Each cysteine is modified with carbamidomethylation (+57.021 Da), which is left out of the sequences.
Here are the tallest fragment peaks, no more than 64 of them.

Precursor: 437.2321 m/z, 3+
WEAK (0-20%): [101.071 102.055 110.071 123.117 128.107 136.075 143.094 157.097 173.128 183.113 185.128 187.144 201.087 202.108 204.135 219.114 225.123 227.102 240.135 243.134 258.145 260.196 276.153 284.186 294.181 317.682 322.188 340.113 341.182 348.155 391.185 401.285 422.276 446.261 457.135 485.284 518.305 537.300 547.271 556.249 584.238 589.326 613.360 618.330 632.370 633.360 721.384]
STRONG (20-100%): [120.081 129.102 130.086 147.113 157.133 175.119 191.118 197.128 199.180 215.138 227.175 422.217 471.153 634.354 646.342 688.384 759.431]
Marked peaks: {"imm(Q)": 101.071, "imm(E)": 102.055, "imm(F)": 120.081, "y1-H2O": 129.102, "y1-NH3": 130.086, "y1": 147.113, "a2": 191.118, "b2": 219.114, "y2": 294.181, "y5++": 317.682, "internal PN(+0.98)K": 341.182, "b3": 348.155, "y3": 422.276, "y4": 537.300, "y5": 634.354, "y6": 721.384}
Match: FAELQSPN(+0.98)KFK 0.98
PTMs: deamidation on N8 | Molecular formula: C61H92N14O18 | Precursor error: +2.3 ppm | Intensity explained: 37% | Bond coverage: 8 of 10 | Protein match: Cytosolic non-specific dipeptidase (Cndp2, Q9D1A2) | Taxon: Mus musculus | Measured neutral mass: 1308.674 Da | Order not fixed by the main ion series: F1-A2, L4-Q5

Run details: The biological source of the sample is Mus musculus. Experimental condition: strain: C57BL/6; material: jejunum enterocytes. Digestion of the proteins employed trypsin. Which fragmentation method? HCD.